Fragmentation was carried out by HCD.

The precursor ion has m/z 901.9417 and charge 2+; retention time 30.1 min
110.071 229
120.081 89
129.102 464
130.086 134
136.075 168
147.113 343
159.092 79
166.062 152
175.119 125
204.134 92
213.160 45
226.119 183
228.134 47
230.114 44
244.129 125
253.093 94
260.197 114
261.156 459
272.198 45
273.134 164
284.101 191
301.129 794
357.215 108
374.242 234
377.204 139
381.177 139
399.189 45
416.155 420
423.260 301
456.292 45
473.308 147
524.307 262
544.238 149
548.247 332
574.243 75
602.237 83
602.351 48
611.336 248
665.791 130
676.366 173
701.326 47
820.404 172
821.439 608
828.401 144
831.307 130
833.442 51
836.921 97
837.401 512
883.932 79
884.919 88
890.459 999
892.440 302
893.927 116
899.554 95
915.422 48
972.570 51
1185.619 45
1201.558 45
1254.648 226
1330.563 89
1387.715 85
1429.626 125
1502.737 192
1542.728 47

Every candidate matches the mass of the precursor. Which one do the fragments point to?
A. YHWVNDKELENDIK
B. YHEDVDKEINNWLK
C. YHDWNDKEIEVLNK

Best fit: C
Match counts for b and y ions: 5 for A, 5 for B and 17 for C.

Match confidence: secure
Fragment annotation: {"imm(H)": 110.071, "y1-H2O": 129.102, "y1-NH3": 130.086, "imm(Y)": 136.075, "y1": 147.113, "imm(W)": 159.092, "y2-NH3": 244.129, "y2": 261.156, "a2": 273.134, "b2": 301.129, "y3-NH3": 357.215, "y3": 374.242, "b3": 416.155, "y4": 473.308, "a4": 574.243, "b4": 602.237, "y5": 602.351, "b10++": 665.791, "y13++": 820.404, "b6": 831.307, "y8": 972.570, "b10": 1330.563, "y11": 1387.715, "b11": 1429.626, "y12": 1502.737, "b12": 1542.728}